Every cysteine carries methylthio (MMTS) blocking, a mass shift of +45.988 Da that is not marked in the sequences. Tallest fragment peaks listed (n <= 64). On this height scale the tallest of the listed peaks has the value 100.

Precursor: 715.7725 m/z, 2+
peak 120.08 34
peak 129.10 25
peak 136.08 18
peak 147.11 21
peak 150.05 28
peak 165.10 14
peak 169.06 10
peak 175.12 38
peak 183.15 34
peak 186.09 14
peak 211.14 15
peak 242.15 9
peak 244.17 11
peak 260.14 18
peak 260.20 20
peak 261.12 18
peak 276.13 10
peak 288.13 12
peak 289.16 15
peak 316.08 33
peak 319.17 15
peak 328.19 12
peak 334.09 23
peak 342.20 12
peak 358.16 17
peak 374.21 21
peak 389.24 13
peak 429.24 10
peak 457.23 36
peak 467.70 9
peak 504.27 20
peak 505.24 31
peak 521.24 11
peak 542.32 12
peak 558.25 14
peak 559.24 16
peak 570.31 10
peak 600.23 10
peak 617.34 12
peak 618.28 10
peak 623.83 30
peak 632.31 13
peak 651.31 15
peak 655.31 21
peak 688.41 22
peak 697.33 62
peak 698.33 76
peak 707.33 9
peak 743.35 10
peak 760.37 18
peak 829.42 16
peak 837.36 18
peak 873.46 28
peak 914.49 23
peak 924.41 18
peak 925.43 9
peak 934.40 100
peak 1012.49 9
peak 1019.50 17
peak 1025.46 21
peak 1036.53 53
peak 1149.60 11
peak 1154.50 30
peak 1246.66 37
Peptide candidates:
1. CPSYPGSGDGEMGK [90%]
Elemental formula: C57H87N15O22S3; Calculated mass: 1429.5312 Da; Mass error: -0.5 ppm; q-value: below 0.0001; Protein match: GDP-mannose 4,6 dehydratase (Gmds, Q8K0C9); Location: 8-21; Species: Mus musculus; Precursor neutral mass: 1429.530 Da
Fragment ions:
y10	934.40
b3-H2O	316.08
y1-H2O	129.10
b3	334.09
y1	147.11
imm Y	136.08
y5	521.24
y10++	467.70
Further peaks fit a co-eluting peptide: GQPIYIQFSNHK (2+, m/z 716.37): b2 186.09, y5 632.31, y6 760.37, y7 873.46, y8 1036.53, y9 1149.60, y10 1246.66

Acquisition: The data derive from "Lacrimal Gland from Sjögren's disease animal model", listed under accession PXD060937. The sample was obtained from Mus musculus. Sample conditions: material: lacrimal gland; strain: NOR/LtJ (NOD-derived); health: Sjögren's disease model (dry eye); time: 38 weeks of age; extract: urea lysate, S-Trap tryptic digest. Proteins were cut into peptides with trypsin. Fragment spectra were generated by HCD and measured on Orbitrap Fusion ETD.